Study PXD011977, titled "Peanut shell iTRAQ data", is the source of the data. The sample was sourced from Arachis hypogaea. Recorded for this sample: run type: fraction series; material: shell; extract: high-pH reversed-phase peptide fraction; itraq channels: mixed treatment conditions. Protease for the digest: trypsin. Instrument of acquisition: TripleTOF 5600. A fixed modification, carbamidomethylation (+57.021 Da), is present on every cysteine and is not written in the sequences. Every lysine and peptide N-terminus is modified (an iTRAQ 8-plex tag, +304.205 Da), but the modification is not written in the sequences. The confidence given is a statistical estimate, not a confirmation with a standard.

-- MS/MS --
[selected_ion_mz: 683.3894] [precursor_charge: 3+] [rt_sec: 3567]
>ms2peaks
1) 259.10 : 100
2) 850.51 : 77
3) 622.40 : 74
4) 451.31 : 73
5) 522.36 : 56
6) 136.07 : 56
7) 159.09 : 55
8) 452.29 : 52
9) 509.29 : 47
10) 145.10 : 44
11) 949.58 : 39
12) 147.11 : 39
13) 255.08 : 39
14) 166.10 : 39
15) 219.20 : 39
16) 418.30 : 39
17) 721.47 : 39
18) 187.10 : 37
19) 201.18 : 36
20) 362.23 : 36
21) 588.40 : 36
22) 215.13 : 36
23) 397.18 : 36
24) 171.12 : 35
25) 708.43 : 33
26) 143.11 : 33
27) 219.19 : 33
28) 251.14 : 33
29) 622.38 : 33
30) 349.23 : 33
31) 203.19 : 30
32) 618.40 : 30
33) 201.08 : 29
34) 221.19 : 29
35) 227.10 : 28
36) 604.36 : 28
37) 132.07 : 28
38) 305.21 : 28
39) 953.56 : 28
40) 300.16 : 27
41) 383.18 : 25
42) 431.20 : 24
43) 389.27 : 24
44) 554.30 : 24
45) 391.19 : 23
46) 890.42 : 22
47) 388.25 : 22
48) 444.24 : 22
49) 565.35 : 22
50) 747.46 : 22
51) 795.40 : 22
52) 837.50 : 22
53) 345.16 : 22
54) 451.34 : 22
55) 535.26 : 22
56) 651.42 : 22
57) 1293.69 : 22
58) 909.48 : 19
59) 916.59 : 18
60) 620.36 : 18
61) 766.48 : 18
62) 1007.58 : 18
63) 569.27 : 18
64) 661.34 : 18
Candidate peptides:
1. FGLVEVVYEWAK: near certain
PTMs: only the fixed ones
Elemental formula: C85[13C]14H150N20[15N]2O24
Mass error: -6.8 ppm
Bond coverage: 9 of 11
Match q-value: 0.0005
Neutral mass: 2047.146 Da
Order not fixed by the main ion series: V7-E9
Assigned peaks: 136.07 is immonium Y, 159.09 is immonium W, 451.31 is y(1), 452.29 is b(1), 509.29 is b(2), 522.36 is y(2), 604.36 is b(3)-18, 622.38 is b(3), 708.43 is y(3), 721.47 is b(4), 850.51 is b(5), 949.58 is b(6)